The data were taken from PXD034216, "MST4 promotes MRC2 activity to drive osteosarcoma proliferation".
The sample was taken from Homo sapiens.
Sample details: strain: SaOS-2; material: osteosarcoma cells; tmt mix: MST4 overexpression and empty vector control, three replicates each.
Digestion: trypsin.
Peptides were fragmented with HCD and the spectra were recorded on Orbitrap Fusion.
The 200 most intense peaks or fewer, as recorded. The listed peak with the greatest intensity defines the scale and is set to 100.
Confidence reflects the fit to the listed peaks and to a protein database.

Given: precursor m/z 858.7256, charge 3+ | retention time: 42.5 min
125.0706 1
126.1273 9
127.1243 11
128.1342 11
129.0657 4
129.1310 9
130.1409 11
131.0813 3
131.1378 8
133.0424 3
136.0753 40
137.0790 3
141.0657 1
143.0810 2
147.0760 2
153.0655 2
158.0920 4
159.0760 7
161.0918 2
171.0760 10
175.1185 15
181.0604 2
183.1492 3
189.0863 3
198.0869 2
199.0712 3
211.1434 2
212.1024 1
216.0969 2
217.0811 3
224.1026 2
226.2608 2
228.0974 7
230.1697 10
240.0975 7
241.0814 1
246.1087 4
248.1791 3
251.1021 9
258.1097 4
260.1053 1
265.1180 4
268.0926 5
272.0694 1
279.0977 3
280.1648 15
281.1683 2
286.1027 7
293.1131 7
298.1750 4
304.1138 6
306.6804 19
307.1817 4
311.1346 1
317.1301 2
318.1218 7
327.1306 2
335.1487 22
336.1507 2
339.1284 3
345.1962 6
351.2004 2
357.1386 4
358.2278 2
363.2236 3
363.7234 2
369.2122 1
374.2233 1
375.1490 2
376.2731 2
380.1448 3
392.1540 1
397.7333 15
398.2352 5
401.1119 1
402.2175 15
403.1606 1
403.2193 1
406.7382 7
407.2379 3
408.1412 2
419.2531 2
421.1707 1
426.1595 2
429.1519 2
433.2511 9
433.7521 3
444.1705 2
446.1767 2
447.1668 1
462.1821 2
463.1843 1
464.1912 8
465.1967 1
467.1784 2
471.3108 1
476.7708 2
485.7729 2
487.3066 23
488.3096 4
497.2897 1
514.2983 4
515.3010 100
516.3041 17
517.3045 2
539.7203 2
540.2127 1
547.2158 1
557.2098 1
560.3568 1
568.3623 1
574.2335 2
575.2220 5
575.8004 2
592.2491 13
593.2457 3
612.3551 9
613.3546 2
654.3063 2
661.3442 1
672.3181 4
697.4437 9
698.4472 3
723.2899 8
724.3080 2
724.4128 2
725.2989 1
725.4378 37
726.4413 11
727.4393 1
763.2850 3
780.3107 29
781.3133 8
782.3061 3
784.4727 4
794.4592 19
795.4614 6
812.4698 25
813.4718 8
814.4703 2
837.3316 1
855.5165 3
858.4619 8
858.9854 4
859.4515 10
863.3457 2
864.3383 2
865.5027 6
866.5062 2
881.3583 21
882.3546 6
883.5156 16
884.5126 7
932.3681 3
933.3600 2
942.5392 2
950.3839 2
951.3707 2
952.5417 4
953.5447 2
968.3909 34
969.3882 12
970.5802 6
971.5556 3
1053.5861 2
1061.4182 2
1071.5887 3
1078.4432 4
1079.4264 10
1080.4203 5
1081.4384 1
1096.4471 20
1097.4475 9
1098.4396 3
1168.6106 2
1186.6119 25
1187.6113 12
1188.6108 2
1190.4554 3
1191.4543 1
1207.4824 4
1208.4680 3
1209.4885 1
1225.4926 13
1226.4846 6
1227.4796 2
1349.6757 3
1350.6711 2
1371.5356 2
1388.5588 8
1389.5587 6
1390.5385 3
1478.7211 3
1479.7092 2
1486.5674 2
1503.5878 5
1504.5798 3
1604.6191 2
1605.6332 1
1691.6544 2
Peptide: [+229.1629]-DGLPLSASTDYEQSTGMQEC[+57.0215]R 0.99
Molecular formula: C102[13C]4H169N28[15N]O41S2
Monoisotopic mass: 2573.1577 Da
Error: -1.0 ppm
Intensity explained: 78%
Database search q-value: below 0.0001
Protein match: Vesicle-trafficking protein SEC22a (SEC22A, Q96IW7)
Position in protein: 14-34
Organism: Homo sapiens
Precursor neutral mass: 2573.155 Da
Stretches of unproven order: none
Peak annotations: b3 at 515.3010, immonium Y at 136.0753, b5 at 725.4378, y8 at 968.3909, y6 at 780.3107, b6 at 812.4698, b10 at 1186.6119, a3 at 487.3066, y2 at 335.1487, y7 at 881.3583, y9 at 1096.4471, b6-H2O at 794.4592, b3 M+1 at 516.3041, int(PLS-H2O) at 280.1648, b2 at 402.2175, y1 at 175.1185, y10 at 1225.4926, y4 at 592.2491, y8 M+1 at 969.3882, b10 M+1 at 1187.6113, reporter ion at 127.1243, reporter ion at 130.1409, reporter ion at 128.1342, b5 M+1 at 726.4413, y9-NH3 at 1079.4264, int(ST-H2O) at 171.0760, intact tag at 230.1697, reporter ion at 126.1273, a5 at 697.4437, reporter ion at 129.1310, int(DY-CO) at 251.1021, b4 at 612.3551, y9 M+1 at 1097.4475, reporter ion at 131.1378, y3 at 464.1912, y11 at 1388.5588, y5 at 723.2899, y6 M+1 at 781.3133, b6 M+1 at 813.4718, int(SA) at 159.0760, int(YE) at 293.1131, y2-NH3 at 318.1218, int(EQ-H2O) at 240.0975, int(STD-H2O) at 286.1027, int(SAS-H2O) at 228.0974, b6-H2O M+1 at 795.4614, int(STD) at 304.1138, b7-H2O at 865.5027, y7 M+1 at 882.3546, b1 at 345.1962, y11 M+1 at 1389.5587, y12 at 1503.5878, y9-NH3 M+1 at 1080.4203, y4-NH3 at 575.2220, int(YE-CO) at 265.1180, y1-NH3 at 158.0920, y10-H2O at 1207.4824, int(EQ) at 258.1097, a3 M+1 at 488.3096, y9-H2O at 1078.4432, a6 at 784.4727, int(PLS) at 298.1750, int(SAS) at 246.1087, int(SA-CO) at 131.0813, y10-NH3 at 1208.4680, b11 at 1349.6757, b12 at 1478.7211, int(LP-CO) at 183.1492, immonium Y M+1 at 137.0790, int(TD-H2O) at 199.0712, immonium C(cam) at 133.0424, int(TD) at 217.0811, int(DY) at 279.0977, y6-NH3 at 763.2850, y12 M+1 at 1504.5798, b9 at 1071.5887, int(ST) at 189.0863, int(TDY) at 380.1448, a5 M+1 at 698.4472, b10-H2O at 1168.6106, b7-H2O M+1 at 866.5062, b10 M+2 at 1188.6108, int(DYE) at 408.1412, y2 M+1 at 336.1507, int(QS-H2O) at 198.0869, y8-H2O at 950.3839, int(QS) at 216.0969, int(PLS-H2O) M+1 at 281.1683, int(LP) at 211.1434, b3 M+2 at 517.3045, y9-H2O++ at 539.7203, y3-H2O at 446.1767, y8-NH3 at 951.3707, y13 at 1604.6191, y7-H2O at 863.3457, b4 M+1 at 613.3546, int(STDY) at 467.1784, y11-NH3 at 1371.5356, int(ASTD) at 375.1490, y4-H2O at 574.2335, b11 M+1 at 1350.6711, b6 M+2 at 814.4703, y7-NH3 at 864.3383, int(ST-CO) at 161.0918, y12-NH3 at 1486.5674, y14 at 1691.6544, y3-NH3 at 447.1668, int(YEQ-H2O) at 403.1606, int(SA-H2O) at 141.0657, y9-NH3++ at 540.2127, int(YEQ) at 421.1707, int(MQ) at 260.1053, y13 M+1 at 1605.6332, int(PLSA) at 369.2122, b5 M+2 at 727.4393, b2 M+1 at 403.2193, y3 M+1 at 465.1967, y14-H2O++ at 837.3316, a2 at 374.2233, b3-H2O at 497.2897